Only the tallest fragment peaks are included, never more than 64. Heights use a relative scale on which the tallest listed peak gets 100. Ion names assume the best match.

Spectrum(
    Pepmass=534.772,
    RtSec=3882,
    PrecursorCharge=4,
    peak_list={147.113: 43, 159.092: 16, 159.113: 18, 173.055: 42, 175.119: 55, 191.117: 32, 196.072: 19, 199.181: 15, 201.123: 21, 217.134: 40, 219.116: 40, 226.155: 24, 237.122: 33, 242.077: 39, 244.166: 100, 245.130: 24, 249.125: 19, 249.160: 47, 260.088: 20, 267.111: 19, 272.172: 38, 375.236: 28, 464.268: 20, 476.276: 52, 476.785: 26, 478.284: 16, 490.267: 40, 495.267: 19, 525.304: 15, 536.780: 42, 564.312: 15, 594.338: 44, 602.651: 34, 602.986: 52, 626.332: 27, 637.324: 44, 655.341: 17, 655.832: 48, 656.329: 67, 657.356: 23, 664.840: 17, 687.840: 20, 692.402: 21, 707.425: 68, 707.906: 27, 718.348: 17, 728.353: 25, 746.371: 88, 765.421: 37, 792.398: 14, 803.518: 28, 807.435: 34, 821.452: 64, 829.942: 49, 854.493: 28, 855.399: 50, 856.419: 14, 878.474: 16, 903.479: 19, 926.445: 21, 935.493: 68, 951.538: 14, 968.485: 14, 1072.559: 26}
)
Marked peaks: 147.113 = y1 | 173.055 = b2 | 191.117 = y3++ | 226.155 = y2-H2O | 242.077 = b3-H2O | 244.166 = y2 | 260.088 = b3 | 476.276 = y8++ | 495.267 = y4 | 594.338 = y5 | 602.651 = y15+++ | 602.986 = y15+++ isotope | 626.332 = y16+++ | 655.341 = y17+++ | 707.425 = y6 | 707.906 = y12++ | 765.421 = y13++ | 829.942 = y14++ | 854.493 = y7 | 903.479 = y15++ | 951.538 = y8
Shortlist:
1) DGSAFEDGLRHPFIVNHPK (secure, 99%)
Molecular formula: C96H142N28O28; Calculated mass: 2135.0548 Da; Bond coverage: 14 of 18; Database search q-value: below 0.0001; Source protein: Double-stranded RNA-specific adenosine deaminase (ADAR, P55265); Residues: 1087-1105

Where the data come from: The biological source of the sample is Homo sapiens. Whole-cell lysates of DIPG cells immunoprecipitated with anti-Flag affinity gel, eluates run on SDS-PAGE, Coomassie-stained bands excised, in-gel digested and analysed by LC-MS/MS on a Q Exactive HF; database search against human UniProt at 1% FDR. Sample details: material: anti-Flag immunoprecipitate from whole-cell lysate; extract: Flag affinity pull-down, SDS-PAGE gel bands. Enzyme: trypsin. Data were collected with HCD fragmentation on Q Exactive HF.